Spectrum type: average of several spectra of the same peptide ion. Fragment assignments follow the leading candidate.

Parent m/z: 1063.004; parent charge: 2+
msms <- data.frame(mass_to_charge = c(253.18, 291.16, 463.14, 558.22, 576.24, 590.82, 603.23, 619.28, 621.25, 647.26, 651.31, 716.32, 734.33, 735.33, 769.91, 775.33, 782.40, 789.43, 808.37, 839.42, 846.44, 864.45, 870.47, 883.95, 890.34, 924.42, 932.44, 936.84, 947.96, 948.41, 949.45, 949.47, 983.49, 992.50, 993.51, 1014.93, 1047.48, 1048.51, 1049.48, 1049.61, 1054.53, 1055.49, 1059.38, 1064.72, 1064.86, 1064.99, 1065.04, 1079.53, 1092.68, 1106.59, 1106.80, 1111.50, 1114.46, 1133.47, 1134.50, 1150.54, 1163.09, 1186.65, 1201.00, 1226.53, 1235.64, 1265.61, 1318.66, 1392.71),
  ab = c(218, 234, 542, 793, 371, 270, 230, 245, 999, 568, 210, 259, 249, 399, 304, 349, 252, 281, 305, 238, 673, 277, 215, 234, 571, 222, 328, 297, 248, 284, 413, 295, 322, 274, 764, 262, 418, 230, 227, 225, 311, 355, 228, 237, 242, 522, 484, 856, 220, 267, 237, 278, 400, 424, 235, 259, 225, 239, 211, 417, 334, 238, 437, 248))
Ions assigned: 789.43 is y7, 846.44 is y8, 993.51 is y9, 1106.59 is y10, 1235.64 is y11, 947.96 is y17²⁺, 463.14 is b4, 576.24 is b5, 647.26 is b6, 775.33 is b7, 890.34 is b8, 558.22 is b5-H2O, 1114.46 is b10-H2O, 619.28 is a6
Rank 1: DDMTIAQDEIFGPVMALMK
Certainty: confident
Modified residues: none | Molecular formula: C92H149N21O30S3 | Calculated monoisotopic mass: 2123.9941 Da | Explained intensity: 29% | Backbone bonds with an ion: 10 of 18 | Residues whose order the peaks leave open: M3-T4, P13-K19

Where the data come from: The sample derives from Zea mays. These are CID spectra.